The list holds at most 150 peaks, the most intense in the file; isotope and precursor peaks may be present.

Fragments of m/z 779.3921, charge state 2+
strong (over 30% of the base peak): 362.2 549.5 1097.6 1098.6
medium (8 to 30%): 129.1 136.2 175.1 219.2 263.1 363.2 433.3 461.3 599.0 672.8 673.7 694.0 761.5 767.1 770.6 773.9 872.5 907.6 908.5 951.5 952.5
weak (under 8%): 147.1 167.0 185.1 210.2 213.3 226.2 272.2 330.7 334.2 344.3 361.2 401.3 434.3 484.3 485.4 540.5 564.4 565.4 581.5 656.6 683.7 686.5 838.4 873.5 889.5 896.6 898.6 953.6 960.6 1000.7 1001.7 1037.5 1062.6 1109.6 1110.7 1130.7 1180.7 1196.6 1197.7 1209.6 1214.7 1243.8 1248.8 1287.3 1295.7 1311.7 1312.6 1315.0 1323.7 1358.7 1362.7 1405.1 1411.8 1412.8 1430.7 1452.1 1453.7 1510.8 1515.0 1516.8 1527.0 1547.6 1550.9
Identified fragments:
147.1: y1 +K
484.3: y4 +SHI
872.5: y7 +EC[Carbamidomethyl]V
1097.6: y9 +PQ
549.5: y9²⁺
1196.6: y10 +V
599.0: y10²⁺
263.1: b2 +FD
362.2: b3 +V
461.3: b4 +V
686.5: b6 +PQ
129.1: y1-H2O
334.2: a3
433.3: a4
770.6: parent-H2O²⁺
363.2: b3+i
873.5: y7+i
1098.6: y9+i
1197.7: y10+i
Proposed sequence: FDVVPQEC[Carbamidomethyl]VSHIK
Confidence in the match: confident
Also possible: n/a
Modified residues: carbamidomethylation on C8
Elemental formula: C69H108N18O21S
Theoretical neutral mass: 1556.7657 Da
Explained intensity: 56%
Cleavages seen: 6 of 12
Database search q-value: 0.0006
Protein: (thale cress) hypothetical protein (AXX17_At1g03340, A0A178WEF3)
Location: 70-82
Protein's organism: Arabidopsis thaliana
Precursor neutral mass: 1556.770 Da

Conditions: Source species: Arabidopsis thaliana. Sample conditions: material: seedlings; time: 10 days old. Proteins were cut into peptides with trypsin. The spectra were recorded on Orbitrap Fusion. MS2 resolution: low (0.5 m/z tolerance).